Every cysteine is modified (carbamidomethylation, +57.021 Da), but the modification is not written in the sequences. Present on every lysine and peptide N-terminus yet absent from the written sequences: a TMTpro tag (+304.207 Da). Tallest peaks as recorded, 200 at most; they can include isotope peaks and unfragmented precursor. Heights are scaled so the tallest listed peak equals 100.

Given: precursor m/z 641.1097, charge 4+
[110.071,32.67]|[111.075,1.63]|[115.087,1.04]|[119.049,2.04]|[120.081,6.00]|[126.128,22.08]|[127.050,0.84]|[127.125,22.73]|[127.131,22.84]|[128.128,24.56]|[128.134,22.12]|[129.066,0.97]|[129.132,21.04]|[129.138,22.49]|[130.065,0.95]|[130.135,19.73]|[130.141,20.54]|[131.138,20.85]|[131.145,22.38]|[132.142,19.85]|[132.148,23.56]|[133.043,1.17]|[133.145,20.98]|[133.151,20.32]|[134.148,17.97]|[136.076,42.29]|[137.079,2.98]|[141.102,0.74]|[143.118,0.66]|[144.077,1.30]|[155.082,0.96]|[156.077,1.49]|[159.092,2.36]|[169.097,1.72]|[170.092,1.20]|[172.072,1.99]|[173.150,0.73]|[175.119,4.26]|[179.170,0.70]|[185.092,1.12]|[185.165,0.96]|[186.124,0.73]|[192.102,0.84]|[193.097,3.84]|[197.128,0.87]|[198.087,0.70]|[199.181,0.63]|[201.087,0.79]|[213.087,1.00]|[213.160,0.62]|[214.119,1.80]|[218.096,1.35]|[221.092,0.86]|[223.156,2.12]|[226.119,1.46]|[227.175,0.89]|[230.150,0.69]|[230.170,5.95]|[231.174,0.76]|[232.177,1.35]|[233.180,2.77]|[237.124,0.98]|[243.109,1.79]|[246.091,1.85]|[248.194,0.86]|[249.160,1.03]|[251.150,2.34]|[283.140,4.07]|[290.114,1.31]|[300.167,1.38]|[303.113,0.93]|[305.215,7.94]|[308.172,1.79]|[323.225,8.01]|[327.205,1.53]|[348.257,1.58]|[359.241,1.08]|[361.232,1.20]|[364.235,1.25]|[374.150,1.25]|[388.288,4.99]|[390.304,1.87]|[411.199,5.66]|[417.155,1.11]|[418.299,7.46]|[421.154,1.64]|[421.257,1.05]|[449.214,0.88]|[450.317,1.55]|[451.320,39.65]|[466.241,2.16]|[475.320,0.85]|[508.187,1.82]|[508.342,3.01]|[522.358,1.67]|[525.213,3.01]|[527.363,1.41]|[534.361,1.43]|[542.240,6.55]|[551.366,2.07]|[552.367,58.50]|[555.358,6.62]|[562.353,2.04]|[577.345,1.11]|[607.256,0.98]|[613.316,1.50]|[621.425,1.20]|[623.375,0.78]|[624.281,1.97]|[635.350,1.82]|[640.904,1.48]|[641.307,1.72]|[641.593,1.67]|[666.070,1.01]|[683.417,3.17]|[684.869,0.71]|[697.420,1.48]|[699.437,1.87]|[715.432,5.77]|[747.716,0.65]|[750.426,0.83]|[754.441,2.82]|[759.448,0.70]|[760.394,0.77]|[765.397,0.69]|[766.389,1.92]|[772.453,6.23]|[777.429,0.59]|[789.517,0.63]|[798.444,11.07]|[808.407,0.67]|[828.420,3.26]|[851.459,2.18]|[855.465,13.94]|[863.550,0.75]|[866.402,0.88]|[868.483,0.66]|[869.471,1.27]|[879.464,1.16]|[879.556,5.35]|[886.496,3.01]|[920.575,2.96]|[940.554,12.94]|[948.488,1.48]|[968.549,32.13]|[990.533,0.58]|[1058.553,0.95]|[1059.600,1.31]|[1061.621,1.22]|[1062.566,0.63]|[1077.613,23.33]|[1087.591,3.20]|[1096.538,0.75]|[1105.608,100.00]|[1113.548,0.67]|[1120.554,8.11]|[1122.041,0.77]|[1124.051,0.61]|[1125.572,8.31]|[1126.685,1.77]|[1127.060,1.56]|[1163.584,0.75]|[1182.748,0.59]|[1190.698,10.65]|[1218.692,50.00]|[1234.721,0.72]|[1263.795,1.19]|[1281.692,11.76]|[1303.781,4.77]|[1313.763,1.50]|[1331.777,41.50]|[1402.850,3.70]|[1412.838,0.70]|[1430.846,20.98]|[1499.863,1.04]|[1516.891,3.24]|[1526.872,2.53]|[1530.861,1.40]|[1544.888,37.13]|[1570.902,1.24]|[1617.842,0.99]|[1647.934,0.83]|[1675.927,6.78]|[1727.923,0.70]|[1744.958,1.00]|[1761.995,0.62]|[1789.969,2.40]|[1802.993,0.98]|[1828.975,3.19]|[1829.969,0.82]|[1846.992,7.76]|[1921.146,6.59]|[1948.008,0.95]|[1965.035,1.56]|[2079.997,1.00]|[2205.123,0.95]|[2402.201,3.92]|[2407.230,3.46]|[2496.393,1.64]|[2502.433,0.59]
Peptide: IHQDGIHILVNMNGYTK
Estimated probability: 0.99
Modifications: only the fixed ones
Elemental formula: C102[13C]14H187N27[15N]4O31S
Share of listed intensity explained: 82%
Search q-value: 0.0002
Source protein: UDP-N-acetylglucosamine--peptide N-acetylglucosaminyltransferase 110 kDa subunit (Ogt, P56558)
Matched peaks:
mz,ion
110.071,immonium H
111.075,immonium H iso1
126.128,reporter ion
127.125,reporter ion
127.131,reporter ion
128.128,reporter ion
128.134,reporter ion
129.132,reporter ion
129.138,reporter ion
130.135,reporter ion
130.141,reporter ion
131.138,reporter ion
131.145,reporter ion
132.142,reporter ion
132.148,reporter ion
133.145,reporter ion
133.151,reporter ion
134.148,reporter ion
136.076,immonium Y
137.079,immonium Y iso1
144.077,NG-CO internal
172.072,NG internal
185.165,LV-CO internal
186.124,VN-CO internal
193.097,GY-CO internal
199.181,IL-CO internal
213.160,LV internal
214.119,VN internal
218.096,NM-CO internal
221.092,GY internal
223.156,IH-CO internal
227.175,IL internal
246.091,NM internal
251.150,IH internal
303.113,MNG internal
305.215,cleaved tag
308.172,GIH internal
327.205,LVN internal
364.235,IHI internal
390.304,a1+
417.155,NMNG internal
418.299,b1+
421.257,GIHI internal
451.320,y1+
527.363,a2+
534.361,y2-H2O+
552.367,y2+
555.358,b2+
683.417,b3+
697.420,y3-H2O+
715.432,y3+
754.441,y4-H2O+
772.453,y4+
798.444,b4+
855.465,b5+
868.483,y5-H2O+
869.471,y5-NH3+
886.496,y5+
940.554,a6+
968.549,b6+
1077.613,a7+
1087.591,b7-H2O+
1105.608,b7+
1190.698,a8+
1218.692,b8+
1303.781,a9+
1313.763,b9-H2O+
1331.777,b9+
1402.850,a10+
1412.838,b10-H2O+
1430.846,b10+
1516.891,a11+
1526.872,b11-H2O+
1544.888,b11+
1647.934,a12+
1675.927,b12+
1789.969,b13+
1828.975,b14-H2O+
1829.969,b14-H2O+ iso1
1846.992,b14+

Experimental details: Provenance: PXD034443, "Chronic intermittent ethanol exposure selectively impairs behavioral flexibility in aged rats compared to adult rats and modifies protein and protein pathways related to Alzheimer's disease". The sample comes from Rattus norvegicus. Conditions of this sample: material: hippocampus; time: young adult (8 weeks old at start); tmt mix: ethanol gavage and water gavage rats; fraction: 13. Cleaved with trypsin. The spectra were recorded on Q Exactive HF.